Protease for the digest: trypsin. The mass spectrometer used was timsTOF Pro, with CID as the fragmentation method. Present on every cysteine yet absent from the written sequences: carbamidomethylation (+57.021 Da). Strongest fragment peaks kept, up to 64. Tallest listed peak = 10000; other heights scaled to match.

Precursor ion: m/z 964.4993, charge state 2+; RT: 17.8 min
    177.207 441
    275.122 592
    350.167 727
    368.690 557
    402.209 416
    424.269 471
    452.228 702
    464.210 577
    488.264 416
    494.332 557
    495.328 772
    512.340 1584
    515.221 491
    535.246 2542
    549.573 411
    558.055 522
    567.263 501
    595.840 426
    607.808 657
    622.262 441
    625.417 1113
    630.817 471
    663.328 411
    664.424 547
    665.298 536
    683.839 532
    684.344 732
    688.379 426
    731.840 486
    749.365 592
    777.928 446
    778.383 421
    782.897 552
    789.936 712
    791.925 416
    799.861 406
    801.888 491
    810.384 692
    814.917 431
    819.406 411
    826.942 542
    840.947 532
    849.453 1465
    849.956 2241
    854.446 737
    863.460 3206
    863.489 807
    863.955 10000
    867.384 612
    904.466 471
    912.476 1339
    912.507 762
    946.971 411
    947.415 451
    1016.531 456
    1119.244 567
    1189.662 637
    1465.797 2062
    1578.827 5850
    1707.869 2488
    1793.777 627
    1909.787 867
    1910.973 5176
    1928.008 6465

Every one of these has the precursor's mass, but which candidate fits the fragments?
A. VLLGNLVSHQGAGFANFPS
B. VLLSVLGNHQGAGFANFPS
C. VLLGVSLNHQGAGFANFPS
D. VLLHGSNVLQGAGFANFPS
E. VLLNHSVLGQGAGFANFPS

B fits best. Matched b and y ions per candidate: 10 for A, 12 for B, 10 for C, 10 for D and 10 for E.

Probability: 99%
Annotation: y3 (350.167), y4 (464.210), b5-18 (494.332), b5 (512.340), y5 (535.246), b6 (625.417), b7-18 (664.424), y6-17 (665.298), b14-18^2+ (688.379), y15-18^2+ (749.365), b16^2+ (789.936), y16^2+ (801.888), y8 (810.384), b17-18^2+ (854.446), b17^2+ (863.460), y9 (867.384), b12 (1189.662), b16 (1578.827), b17-18 (1707.869)